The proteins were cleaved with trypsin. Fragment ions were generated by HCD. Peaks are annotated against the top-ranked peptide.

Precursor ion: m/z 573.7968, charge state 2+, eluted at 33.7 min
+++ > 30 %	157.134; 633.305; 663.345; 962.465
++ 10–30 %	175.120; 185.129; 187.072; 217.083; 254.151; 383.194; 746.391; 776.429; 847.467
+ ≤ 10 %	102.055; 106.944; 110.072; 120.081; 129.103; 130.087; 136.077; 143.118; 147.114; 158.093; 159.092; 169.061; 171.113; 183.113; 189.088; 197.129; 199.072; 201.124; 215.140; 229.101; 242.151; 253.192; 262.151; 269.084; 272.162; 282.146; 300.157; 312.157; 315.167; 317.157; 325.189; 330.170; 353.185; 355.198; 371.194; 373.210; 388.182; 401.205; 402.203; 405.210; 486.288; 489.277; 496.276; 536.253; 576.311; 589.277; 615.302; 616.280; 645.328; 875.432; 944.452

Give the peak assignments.
| m/z | ion |
|---|---|
| 102.055 | immonium E |
| 157.134 | a2 |
| 158.093 | y1-NH3 |
| 175.120 | y1 |
| 183.113 | internal LS-H2O |
| 185.129 | b2 |
| 189.088 | internal SE-CO |
| 199.072 | internal SE-H2O |
| 201.124 | internal LS |
| 217.083 | internal SE |
| 229.101 | internal PM |
| 254.151 | b3-H2O |
| 272.162 | b3 |
| 312.157 | internal LSE-H2O |
| 317.157 | y5++ |
| 330.170 | internal LSE |
| 373.210 | a4 |
| 383.194 | b4-H2O |
| 388.182 | y3-NH3 |
| 401.205 | b4 |
| 405.210 | y3 |
| 496.276 | b5-H2O |
| 536.253 | y4 |
| 616.280 | y5-NH3 |
| 633.305 | y5 |
| 746.391 | y6 |
| 875.432 | y7 |
| 944.452 | y8-H2O |
| 962.465 | y8 |

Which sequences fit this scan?
ALSEIPMTER
Reliability: 99%
Competing matches: none

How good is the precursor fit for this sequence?
Theoretical m/z 573.7948; mass error +3.5 ppm.

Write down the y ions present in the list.
y1, y3, y4, y5, y6, y7 and y8.

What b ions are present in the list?
b2, b3 and b4.